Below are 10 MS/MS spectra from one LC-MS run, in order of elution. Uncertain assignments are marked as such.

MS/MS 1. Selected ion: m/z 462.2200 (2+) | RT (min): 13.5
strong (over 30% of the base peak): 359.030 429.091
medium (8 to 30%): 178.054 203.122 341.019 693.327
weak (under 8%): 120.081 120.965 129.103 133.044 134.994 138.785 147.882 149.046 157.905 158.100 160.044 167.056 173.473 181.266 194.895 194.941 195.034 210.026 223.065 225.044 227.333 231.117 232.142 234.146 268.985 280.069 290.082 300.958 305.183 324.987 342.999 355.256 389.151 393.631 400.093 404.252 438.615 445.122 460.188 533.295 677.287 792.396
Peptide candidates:
1) MVC[Carbamidomethyl]EVASK (90%)
Elemental formula: C37H66N10O13S2 | Monoisotopic mass: 922.4252 Da | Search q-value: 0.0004 | Organism: Kuenenia stuttgartiensis | Precursor neutral mass: 922.425 Da
Ions assigned: y2 = 234.146; y3 = 305.183; y4 = 404.252; y5 = 533.295; y6 = 693.327; y7 = 792.396; b2 = 231.117; y1-H2O = 129.103; a2 = 203.122; immonium C(cam) = 133.044

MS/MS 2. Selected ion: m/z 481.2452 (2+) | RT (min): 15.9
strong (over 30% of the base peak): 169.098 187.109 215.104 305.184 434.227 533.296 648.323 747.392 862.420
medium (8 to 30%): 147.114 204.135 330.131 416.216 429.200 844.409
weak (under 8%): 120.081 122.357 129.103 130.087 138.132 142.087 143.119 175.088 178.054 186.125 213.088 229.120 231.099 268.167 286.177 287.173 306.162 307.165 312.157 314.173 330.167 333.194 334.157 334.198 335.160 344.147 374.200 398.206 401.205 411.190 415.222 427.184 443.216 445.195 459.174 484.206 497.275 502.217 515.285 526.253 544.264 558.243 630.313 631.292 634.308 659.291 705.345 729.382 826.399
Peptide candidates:
1) VDVDVETGK (99%)
Elemental formula: C40H68N10O17 | Monoisotopic mass: 960.4764 Da | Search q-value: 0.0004 | Organism: Kuenenia stuttgartiensis | Precursor neutral mass: 960.476 Da
Ions assigned: y1 = 147.114; y2 = 204.135; y3 = 305.184; y4 = 434.227; y5 = 533.296; y6 = 648.323; y7 = 747.392; y7^2 = 374.200; y8 = 862.420; b2 = 215.104; b3 = 314.173; b4 = 429.200; y1-H2O = 129.103; y1-NH3 = 130.087; y2-H2O = 186.125; y3-H2O = 287.173; y4-H2O = 416.216; y5-H2O = 515.285; y6-H2O = 630.313; y6-NH3 = 631.292; y7-H2O = 729.382; y8-H2O = 844.409; b4-H2O = 411.190; a2 = 187.109; a3 = 286.177; a4 = 401.205; int. ET-H2O = 213.088; int. VE = 229.120; int. ET = 231.099; int. VET-H2O = 312.157; int. DVD = 330.131; int. VET = 330.167; int. DVE = 344.147; int. VDVE = 443.216; int. DVET = 445.195

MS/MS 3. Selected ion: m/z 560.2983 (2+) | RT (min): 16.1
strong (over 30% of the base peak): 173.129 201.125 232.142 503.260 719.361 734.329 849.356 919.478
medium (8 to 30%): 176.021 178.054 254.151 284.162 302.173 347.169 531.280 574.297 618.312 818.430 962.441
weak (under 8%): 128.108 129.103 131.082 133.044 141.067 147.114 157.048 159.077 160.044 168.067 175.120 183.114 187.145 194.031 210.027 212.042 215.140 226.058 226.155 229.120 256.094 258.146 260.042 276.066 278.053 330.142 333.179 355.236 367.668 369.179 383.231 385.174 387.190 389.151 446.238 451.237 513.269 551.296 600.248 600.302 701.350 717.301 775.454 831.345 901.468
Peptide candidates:
1) SITVTSPTGEK (99%)
Elemental formula: C47H82N12O19 | Monoisotopic mass: 1118.5819 Da | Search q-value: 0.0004 | Organism: Kuenenia stuttgartiensis | Precursor neutral mass: 1118.582 Da
Ions assigned: y1 = 147.114; y3 = 333.179; y5 = 531.280; y6 = 618.312; y7 = 719.361; y8 = 818.430; y9 = 919.478; b2 = 201.125; b3 = 302.173; y1-H2O = 129.103; y2-H2O = 258.146; y5-H2O = 513.269; y6-H2O = 600.302; y7-H2O = 701.350; y9-H2O = 901.468; y9-H2O^2 = 451.237; b2-H2O = 183.114; b3-H2O = 284.162; b4-H2O = 383.231; a2 = 173.129; parent-H2O^2 = 551.296; int. TG-CO = 131.082; int. TG-H2O = 141.067; int. TG = 159.077; int. IT-CO = 187.145; int. IT = 215.140; int. PTGE = 385.174; int. TSPT = 387.190

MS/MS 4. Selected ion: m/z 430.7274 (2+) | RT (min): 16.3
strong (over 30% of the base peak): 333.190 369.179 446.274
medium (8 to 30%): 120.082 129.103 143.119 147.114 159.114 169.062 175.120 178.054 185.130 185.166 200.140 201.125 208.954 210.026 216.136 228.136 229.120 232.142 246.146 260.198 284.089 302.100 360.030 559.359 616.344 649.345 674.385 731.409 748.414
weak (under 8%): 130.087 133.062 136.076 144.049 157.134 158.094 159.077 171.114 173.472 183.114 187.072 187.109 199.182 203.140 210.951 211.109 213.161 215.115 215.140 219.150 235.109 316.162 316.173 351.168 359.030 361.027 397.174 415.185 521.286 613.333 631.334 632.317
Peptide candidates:
1) EGDIITGR (99%)
Elemental formula: C35H61N11O14 | Monoisotopic mass: 859.4399 Da | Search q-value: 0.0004 | Precursor neutral mass: 859.440 Da
Ions assigned: y1 = 175.120; y2 = 232.142; y3 = 333.190; y4 = 446.274; y5 = 559.359; y6 = 674.385; y7 = 731.409; b2 = 187.072; b3 = 302.100; b4 = 415.185; y1-NH3 = 158.094; y2-NH3 = 215.115; y3-NH3 = 316.162; b2-H2O = 169.062; b3-H2O = 284.089; b4-H2O = 397.174; a2 = 159.077; int. DI-CO = 201.125; int. IT = 215.140; int. DI = 229.120

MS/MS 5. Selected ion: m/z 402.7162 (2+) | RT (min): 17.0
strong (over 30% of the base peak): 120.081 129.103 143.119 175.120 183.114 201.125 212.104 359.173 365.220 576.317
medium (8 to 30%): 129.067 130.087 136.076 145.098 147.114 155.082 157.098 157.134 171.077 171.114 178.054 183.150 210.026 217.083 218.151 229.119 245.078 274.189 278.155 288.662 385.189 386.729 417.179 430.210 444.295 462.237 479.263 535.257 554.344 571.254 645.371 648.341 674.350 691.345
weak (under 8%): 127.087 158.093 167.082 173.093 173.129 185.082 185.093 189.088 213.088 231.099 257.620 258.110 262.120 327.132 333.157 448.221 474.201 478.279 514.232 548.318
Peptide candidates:
1) IDPNFAK (99%)
Elemental formula: C37H57N9O11 | Monoisotopic mass: 803.4178 Da | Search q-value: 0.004 | Precursor neutral mass: 803.418 Da
Ions assigned: y1 = 147.114; y2 = 218.151; y3 = 365.220; y4 = 479.263; y5 = 576.317; y5^2 = 288.662; y6 = 691.345; b2 = 229.119; y1-H2O = 129.103; y1-NH3 = 130.087; y4-NH3 = 462.237; a2 = 201.125; int. DPN = 327.132; int. NFA = 333.157; int. PNF = 359.173; int. PNFA = 430.210; int. DPNF = 474.201; immonium F = 120.081

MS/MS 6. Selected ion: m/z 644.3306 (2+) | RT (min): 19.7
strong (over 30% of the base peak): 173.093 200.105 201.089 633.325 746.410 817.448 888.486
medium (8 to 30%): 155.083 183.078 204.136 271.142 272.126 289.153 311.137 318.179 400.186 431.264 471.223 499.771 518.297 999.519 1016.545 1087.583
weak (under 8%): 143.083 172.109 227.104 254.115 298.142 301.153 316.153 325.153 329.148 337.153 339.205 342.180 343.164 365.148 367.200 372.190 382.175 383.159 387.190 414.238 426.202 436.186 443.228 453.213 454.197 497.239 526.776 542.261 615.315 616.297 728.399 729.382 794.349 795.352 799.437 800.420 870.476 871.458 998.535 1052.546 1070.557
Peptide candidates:
1) AEAQAALDSLNGK (99%)
Elemental formula: C53H90N16O21 | Monoisotopic mass: 1286.6466 Da | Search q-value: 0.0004 | Organism: Kuenenia stuttgartiensis | Precursor neutral mass: 1286.647 Da
Ions assigned: y2 = 204.136; y3 = 318.179; y4 = 431.264; y5 = 518.297; y6 = 633.325; y7 = 746.410; y8 = 817.448; y9 = 888.486; y10 = 1016.545; y11 = 1087.583; b2 = 201.089; b3 = 272.126; b4 = 400.186; b5 = 471.223; b6 = 542.261; y3-NH3 = 301.153; y4-NH3 = 414.238; y6-H2O = 615.315; y6-NH3 = 616.297; y7-H2O = 728.399; y7-NH3 = 729.382; y8-H2O = 799.437; y8-NH3 = 800.420; y9-H2O = 870.476; y9-NH3 = 871.458; y10-H2O = 998.535; y10-NH3 = 999.519; y10-H2O^2 = 499.771; y11-NH3 = 1070.557; b2-H2O = 183.078; b3-H2O = 254.115; b4-H2O = 382.175; b4-NH3 = 383.159; b5-H2O = 453.213; b5-NH3 = 454.197; a2 = 173.093; a4 = 372.190; a5 = 443.228; int. AA = 143.083; int. AQ-CO = 172.109; int. AQ = 200.105; int. AQA = 271.142; int. LDS-H2O = 298.142; int. EAQ-H2O = 311.137; int. LDS = 316.153; int. EAQ = 329.148; int. AQAA = 342.180; int. ALDS = 387.190

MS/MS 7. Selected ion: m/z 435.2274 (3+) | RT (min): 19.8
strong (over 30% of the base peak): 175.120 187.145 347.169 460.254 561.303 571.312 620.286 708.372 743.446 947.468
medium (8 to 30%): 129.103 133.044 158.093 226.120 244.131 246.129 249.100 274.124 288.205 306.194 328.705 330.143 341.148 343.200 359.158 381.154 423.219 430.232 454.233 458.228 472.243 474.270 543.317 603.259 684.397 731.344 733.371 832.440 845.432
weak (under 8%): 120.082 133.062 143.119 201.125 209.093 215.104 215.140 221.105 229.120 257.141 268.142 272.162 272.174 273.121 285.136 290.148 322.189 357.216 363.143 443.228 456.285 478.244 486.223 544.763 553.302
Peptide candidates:
1) IDKDVIC[Carbamidomethyl]IGDR (99%)
Elemental formula: C54H94N16O19S | Monoisotopic mass: 1302.6602 Da | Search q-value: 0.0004 | Precursor neutral mass: 1302.660 Da
Ions assigned: y1 = 175.120; y2 = 290.148; y3 = 347.169; y4 = 460.254; y5 = 620.286; y6 = 733.371; y7 = 832.440; y8 = 947.468; b2 = 229.120; b3 = 357.216; b4 = 472.243; b5 = 571.312; b6 = 684.397; y1-NH3 = 158.093; y2-NH3 = 273.121; y3-NH3 = 330.143; y4-NH3 = 443.228; y5-NH3 = 603.259; b4-H2O = 454.233; b5-H2O = 553.302; a2 = 201.125; a5 = 543.317; int. DV = 215.104; int. DK = 244.131; int. IC[Carbamidomethyl]-CO = 246.129; int. IC[Carbamidomethyl] = 274.124; int. KDV = 343.200; int. DKD = 359.158; int. KDVI = 456.285; int. DKDV = 458.228; immonium C(cam) = 133.044

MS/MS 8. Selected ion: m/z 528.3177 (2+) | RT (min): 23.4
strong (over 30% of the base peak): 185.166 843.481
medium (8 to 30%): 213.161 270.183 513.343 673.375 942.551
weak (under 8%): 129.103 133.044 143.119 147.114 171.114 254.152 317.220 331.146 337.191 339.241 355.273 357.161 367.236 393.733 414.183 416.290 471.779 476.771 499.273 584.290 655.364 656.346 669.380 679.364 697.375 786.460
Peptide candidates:
1) IVGIC[Carbamidomethyl]PVGIK (99%)
Elemental formula: C48H86N12O12S | Monoisotopic mass: 1054.6209 Da | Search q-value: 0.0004 | Organism: Kuenenia stuttgartiensis | Precursor neutral mass: 1054.621 Da
Ions assigned: y1 = 147.114; y3 = 317.220; y4 = 416.290; y5 = 513.343; y6 = 673.375; y6^2 = 337.191; y7 = 786.460; y7^2 = 393.733; y8 = 843.481; y9 = 942.551; y9^2 = 471.779; b2 = 213.161; b3 = 270.183; y1-H2O = 129.103; y6-NH3 = 656.346; a2 = 185.166; int. GI-CO = 143.119; int. GI = 171.114; int. PVG = 254.152; int. GIC[Carbamidomethyl] = 331.146; int. C[Carbamidomethyl]PV = 357.161; int. PVGI = 367.236; int. C[Carbamidomethyl]PVG = 414.183; immonium C(cam) = 133.044

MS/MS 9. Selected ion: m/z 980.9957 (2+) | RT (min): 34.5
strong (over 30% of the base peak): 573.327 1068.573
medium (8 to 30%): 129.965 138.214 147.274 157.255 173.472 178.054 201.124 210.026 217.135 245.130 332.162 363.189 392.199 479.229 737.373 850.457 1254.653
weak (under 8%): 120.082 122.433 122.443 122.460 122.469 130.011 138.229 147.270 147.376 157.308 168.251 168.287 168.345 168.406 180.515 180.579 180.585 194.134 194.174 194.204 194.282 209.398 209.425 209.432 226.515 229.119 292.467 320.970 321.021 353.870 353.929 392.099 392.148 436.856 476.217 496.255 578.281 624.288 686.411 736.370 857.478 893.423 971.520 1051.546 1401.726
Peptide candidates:
1) DISPFFWPNGNLPISEK (99%)
Elemental formula: C93H133N21O26 | Monoisotopic mass: 1959.9731 Da | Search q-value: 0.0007 | Precursor neutral mass: 1959.977 Da
Ions assigned: y3 = 363.189; y5 = 573.327; y6 = 686.411; y8 = 857.478; y9 = 971.520; y10 = 1068.573; y11 = 1254.653; y12 = 1401.726; b2 = 229.119; b7 = 893.423; y10-NH3 = 1051.546; a2 = 201.124; int. SPF = 332.162; int. PFF = 392.199; int. SPFF = 479.229; int. PNGNL = 496.255; int. PFFW = 578.281; immonium F = 120.082

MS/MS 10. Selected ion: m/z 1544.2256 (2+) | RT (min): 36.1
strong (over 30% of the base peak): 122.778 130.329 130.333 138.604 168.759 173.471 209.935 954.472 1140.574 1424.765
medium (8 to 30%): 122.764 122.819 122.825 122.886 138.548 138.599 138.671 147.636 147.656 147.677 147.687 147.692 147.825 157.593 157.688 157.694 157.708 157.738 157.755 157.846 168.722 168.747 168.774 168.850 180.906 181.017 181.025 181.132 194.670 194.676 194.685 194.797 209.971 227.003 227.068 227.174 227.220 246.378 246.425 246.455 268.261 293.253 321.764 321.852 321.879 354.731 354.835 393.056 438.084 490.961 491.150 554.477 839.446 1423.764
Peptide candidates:
1) GYVTADENEAEDQEIGLISVDSFFSPVR (60%)
Precursor neutral mass: 3086.437 Da
Ions assigned: y7 = 839.446; y8 = 954.472; y10 = 1140.574; y13 = 1423.764; y13 13C = 1424.765

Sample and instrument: The sample was taken from Candidatus Kuenenia stuttgartensis. Cell extract of the anammox bacterium Kuenenia stuttgartiensis strain CSTR1 was separated by size exclusion chromatography into 0.5 mL fractions. Each fraction and the crude extract were analysed by shotgun proteomics to map protein elution profiles. Sample details: run type: fraction series; strain: CSTR1; material: cell extract; extract: size exclusion fraction F4 (0.5 mL); fraction: F4. Digestion of the proteins employed trypsin. Acquisition: HCD on Orbitrap Fusion.